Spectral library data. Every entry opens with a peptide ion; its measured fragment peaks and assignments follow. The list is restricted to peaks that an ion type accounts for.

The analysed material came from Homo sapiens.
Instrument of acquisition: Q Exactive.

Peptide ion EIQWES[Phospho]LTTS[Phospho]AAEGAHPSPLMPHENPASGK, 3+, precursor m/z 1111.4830
[242.149,14] IQ internal / [243.133,16] b2 / [291.166,14] y3 / [298.118,13] WE-18 internal / [315.143,14] QW internal
[316.130,11] WE internal / [353.182,100] b3-18 / [371.192,88] b3 / [444.185,14] QWE internal / [459.255,56] y5
[468.730,13] y9^2+ / [539.262,30] b4-18 / [557.273,21] b4 / [573.300,28] y6 / [639.320,16] y12^2+
[668.306,11] b5-18 / [686.315,12] b5 / [702.343,12] y7 / [731.359,31] y14^2+ / [791.387,11] y15-17^2+
[799.887,12] y15^2+ / [800.383,13] y15^2+ iso1 / [863.917,29] y17^2+ / [868.416,12] b7-98 / [928.440,19] y18^2+
[936.452,87] y9 / [963.956,20] y19^2+ / [999.481,19] y20^2+ / [1033.979,19] y21-98^2+ / [1034.491,40] y21-98^2+ iso1
[1067.491,36] y10 / [1082.976,11] y21^2+ / [1135.038,28] y23-98^2+ / [1184.030,26] y23^2+ / [1275.093,15] y25-98^2+
[1275.578,21] y25-98^2+ iso1 / [1277.625,23] y12 / [1432.629,17] y27-98^2+ / [1433.141,36] y27-98^2+ iso1 / [1461.714,57] y14
Assignment confidence: high, 95%